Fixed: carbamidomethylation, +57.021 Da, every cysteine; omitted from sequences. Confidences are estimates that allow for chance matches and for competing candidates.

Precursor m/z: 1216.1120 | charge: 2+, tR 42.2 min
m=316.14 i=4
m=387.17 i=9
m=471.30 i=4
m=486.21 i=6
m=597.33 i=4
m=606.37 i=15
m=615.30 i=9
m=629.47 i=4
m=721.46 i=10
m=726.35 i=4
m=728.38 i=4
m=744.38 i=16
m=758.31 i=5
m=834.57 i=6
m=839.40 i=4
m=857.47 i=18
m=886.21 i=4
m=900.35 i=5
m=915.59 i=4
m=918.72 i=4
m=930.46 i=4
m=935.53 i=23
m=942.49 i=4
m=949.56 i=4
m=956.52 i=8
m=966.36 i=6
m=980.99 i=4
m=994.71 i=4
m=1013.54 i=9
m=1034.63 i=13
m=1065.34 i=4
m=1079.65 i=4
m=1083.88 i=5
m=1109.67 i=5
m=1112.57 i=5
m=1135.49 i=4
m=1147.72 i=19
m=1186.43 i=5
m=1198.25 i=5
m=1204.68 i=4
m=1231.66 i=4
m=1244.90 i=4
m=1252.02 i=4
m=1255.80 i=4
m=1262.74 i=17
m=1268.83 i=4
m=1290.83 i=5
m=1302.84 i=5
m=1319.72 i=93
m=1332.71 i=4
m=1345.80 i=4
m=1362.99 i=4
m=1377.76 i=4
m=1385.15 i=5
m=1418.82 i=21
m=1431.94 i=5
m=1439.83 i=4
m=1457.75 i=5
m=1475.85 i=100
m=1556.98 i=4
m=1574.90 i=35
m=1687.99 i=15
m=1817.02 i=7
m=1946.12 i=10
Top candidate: DAEAVEELVGVGDLVTLDQTTTR
ID confidence: confident
Mods: none
Calculated monoisotopic mass: 2430.2126 Da
Matched intensity: 76%
Bond coverage: 16 of 22
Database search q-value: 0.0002
Residues the ladder does not order: D1-E3, Q19-R23
Fragment matches: 1475.85 -> y14, 1319.72 -> y12, 1574.90 -> y15, 935.53 -> y8, 1418.82 -> y13, 1147.72 -> y10, 857.47 -> b8, 1262.74 -> y11, 744.38 -> b7, 606.37 -> y5, 1687.99 -> y16, 1034.63 -> y9, 721.46 -> y6, 1946.12 -> y18, 387.17 -> b4, 1013.54 -> b10, 615.30 -> b6, 956.52 -> b9, 1817.02 -> y17, 834.57 -> y7, 486.21 -> b5, 1457.75 -> y14-18, 1112.57 -> b11, 1556.98 -> y15-18, 316.14 -> b3, 726.35 -> b7-18, 597.33 -> b6-18, 839.40 -> b8-18

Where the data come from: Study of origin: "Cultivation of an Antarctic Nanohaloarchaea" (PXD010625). Peptides were generated by digestion with trypsin. Instrument: Orbitrap Fusion Lumos. Expect fragment mass errors of up to 0.5 m/z.